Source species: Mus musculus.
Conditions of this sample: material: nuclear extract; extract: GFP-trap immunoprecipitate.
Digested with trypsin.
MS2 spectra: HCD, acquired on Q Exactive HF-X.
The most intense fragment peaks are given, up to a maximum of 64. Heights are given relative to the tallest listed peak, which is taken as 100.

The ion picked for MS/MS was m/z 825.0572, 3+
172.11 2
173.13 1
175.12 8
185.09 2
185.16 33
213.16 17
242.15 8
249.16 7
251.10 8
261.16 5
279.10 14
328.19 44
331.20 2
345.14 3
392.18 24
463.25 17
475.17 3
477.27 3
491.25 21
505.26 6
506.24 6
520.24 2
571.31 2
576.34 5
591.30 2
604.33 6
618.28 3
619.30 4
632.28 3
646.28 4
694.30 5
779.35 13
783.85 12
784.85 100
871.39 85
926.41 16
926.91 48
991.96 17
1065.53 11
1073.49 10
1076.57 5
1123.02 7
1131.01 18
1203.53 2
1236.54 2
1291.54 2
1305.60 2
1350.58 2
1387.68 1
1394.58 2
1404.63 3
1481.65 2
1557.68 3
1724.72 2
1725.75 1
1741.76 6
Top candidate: VLDYIQPSPQEREHSGMNMNK - 0.99
Molecular formula: C104H165N31O35S2
Calculated mass: 2472.1526 Da
Mass error: -1.1 ppm
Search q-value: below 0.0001
Source protein: RNA binding motif protein 6 (Rbm6, S4R1W5)
Position in protein: 292-312
Organism: Mus musculus
Peak annotations:
172.11 2 unassigned
173.13 1 unassigned
175.12 8 unassigned
185.09 2 int PS
185.16 33 a2
213.16 17 b2
242.15 8 int IQ
249.16 7 unassigned
251.10 8 int DY-CO
261.16 5 y2
279.10 14 int DY
328.19 44 b3
331.20 2 unassigned
345.14 3 unassigned
392.18 24 int LDY
463.25 17 a4
475.17 3 unassigned
477.27 3 unassigned
491.25 21 b4
505.26 6 int LDYI
506.24 6 y4
520.24 2 int DYIQ
571.31 2 unassigned
576.34 5 a5
591.30 2 unassigned
604.33 6 b5
618.28 3 unassigned
619.30 4 unassigned
632.28 3 unassigned
646.28 4 unassigned
694.30 5 y6
779.35 13 y13^2
783.85 12 unassigned
784.85 100 unassigned
871.39 85 y15^2
926.41 16 y16-H2O^2
926.91 48 y16-NH3^2
991.96 17 y17^2
1065.53 11 unassigned
1073.49 10 y18^2
1076.57 5 unassigned
1123.02 7 unassigned
1131.01 18 y19^2
1203.53 2 y10
1236.54 2 unassigned
1291.54 2 unassigned
1305.60 2 unassigned
1350.58 2 unassigned
1387.68 1 unassigned
1394.58 2 unassigned
1404.63 3 unassigned
1481.65 2 unassigned
1557.68 3 y13
1724.72 2 unassigned
1725.75 1 unassigned
1741.76 6 y15